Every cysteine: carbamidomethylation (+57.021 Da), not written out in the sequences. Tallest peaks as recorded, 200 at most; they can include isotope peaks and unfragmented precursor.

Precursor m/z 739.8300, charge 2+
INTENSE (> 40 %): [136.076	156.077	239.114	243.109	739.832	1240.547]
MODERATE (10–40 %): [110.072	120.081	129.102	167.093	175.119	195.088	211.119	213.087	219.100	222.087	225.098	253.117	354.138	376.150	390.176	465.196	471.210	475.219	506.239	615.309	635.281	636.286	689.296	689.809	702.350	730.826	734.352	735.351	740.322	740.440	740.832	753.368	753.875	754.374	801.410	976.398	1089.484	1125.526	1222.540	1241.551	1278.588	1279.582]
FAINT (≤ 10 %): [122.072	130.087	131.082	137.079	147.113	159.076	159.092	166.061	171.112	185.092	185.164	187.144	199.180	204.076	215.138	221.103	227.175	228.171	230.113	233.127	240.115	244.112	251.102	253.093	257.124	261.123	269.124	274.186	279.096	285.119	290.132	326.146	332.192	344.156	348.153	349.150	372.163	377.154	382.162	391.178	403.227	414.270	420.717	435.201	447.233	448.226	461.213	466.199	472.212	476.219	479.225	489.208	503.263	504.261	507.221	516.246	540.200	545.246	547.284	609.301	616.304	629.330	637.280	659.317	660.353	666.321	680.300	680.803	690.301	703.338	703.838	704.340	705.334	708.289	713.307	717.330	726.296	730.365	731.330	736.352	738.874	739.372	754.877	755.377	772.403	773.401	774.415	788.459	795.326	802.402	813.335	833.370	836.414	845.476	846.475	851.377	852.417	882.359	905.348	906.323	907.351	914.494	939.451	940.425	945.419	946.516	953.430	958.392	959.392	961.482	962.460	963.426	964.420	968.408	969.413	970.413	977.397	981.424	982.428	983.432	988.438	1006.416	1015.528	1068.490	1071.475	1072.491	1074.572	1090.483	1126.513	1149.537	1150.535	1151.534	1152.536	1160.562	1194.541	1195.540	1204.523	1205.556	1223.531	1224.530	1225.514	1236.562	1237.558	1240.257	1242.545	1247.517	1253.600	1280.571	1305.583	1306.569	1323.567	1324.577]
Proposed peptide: THN[+0.9840]GESVSYLFSH (99%)
Modifications: deamidation on N3
Elemental formula: C65H91N17O23
Monoisotopic mass: 1477.6474 Da
Error: -1.3 ppm
Explained intensity: 46%
Bonds covered: 12 of 12
Peak annotations: 156.077 y1, 243.109 y2, 390.176 y3, 503.263 y4, 666.321 y5, 753.368 y6, 852.417 y7, 939.451 y8, 1068.490 y9, 1125.526 y10, 1240.547 y11, 689.296 y12++, 239.114 b2, 354.138 b3, 540.200 b5, 726.296 b7, 813.335 b8, 976.398 b9, 1089.484 b10, 545.246 b10++, 1236.562 b11, 1323.567 b12, 225.098 y2-H2O, 372.163 y3-H2O, 1222.540 y11-H2O, 680.300 y12-H2O++, 221.103 b2-H2O, 708.289 b7-H2O, 795.326 b8-H2O, 958.392 b9-H2O, 1071.475 b10-H2O, 1305.583 b12-H2O, 1306.569 b12-NH3, 211.119 a2, 326.146 a3, 730.826 precursor-H2O++, 739.832 precursor++, 251.102 SY internal, 253.093 HN[+0.9840] internal, 110.072 imm. H, 120.081 imm. F, 136.076 imm. Y, 137.079 imm. Y isotope, 240.115 b2 isotope, 244.112 y2 isotope, 391.178 y3 isotope, 680.803 y12-H2O++ isotope, 731.330 precursor-H2O++ isotope, 754.374 y6 isotope, 755.377 y6 2nd isotope, 959.392 b9-H2O isotope, 977.397 b9 isotope, 1090.483 b10 isotope, 1237.558 b11 isotope, 1241.551 y11 isotope, 1242.545 y11 2nd isotope, 1324.577 b12 isotope

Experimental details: The sample analysed here came from Homo sapiens. These are HCD spectra.